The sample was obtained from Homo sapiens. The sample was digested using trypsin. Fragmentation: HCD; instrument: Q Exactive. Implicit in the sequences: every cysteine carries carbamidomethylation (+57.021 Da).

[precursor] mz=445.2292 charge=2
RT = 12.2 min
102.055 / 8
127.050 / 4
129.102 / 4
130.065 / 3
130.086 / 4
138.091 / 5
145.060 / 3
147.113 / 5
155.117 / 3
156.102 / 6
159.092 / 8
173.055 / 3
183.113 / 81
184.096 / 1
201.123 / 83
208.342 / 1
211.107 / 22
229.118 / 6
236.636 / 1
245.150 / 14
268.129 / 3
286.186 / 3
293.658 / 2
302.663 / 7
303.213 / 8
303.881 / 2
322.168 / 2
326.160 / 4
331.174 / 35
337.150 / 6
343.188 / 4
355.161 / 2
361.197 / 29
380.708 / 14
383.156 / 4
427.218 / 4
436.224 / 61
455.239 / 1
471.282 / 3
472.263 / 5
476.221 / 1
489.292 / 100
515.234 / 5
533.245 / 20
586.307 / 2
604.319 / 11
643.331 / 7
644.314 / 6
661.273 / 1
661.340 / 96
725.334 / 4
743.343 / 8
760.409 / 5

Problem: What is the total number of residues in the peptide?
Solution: It has 7 residues.

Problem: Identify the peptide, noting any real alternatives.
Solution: EVGDWRK
Chance of being right: 99%

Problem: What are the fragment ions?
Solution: 102.06 [a(1)] | 129.10 [y(1)-H2O] | 130.09 [y(1)-NH3] | 145.06 [int(GD-CO)] | 147.11 [y(1)] | 159.09 [imm W] | 173.06 [int(GD)] | 201.12 [a(2)] | 211.11 [b(2)-H2O] | 229.12 [b(2)] | 268.13 [b(3)-H2O] | 286.19 [y(2)-NH3] | 293.66 [y(4)-H2O++] | 302.66 [y(4)++] | 303.21 [y(2)] | 322.17 [y(5)-H2O++] | 331.17 [y(5)++] | 343.19 [int(WR)] | 380.71 [y(6)++] | 383.16 [b(4)-H2O] | 436.22 [parent-H2O++] | 471.28 [y(3)-H2O] | 472.26 [y(3)-NH3] | 489.29 [y(3)] | 515.23 [int(GDWR)] | 586.31 [y(4)-H2O] | 604.32 [y(4)] | 643.33 [y(5)-H2O] | 644.31 [y(5)-NH3] | 661.34 [y(5)] | 725.33 [b(6)-H2O] | 743.34 [b(6)] | 760.41 [y(6)]

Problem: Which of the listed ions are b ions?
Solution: b2 and b6.

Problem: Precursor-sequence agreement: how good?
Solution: The calculated m/z comes out at 445.2300, for an error of -1.7 ppm.

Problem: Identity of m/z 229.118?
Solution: That's b(2) at m/z 229.118, in other words the first 2 residues (EV), charge 1+.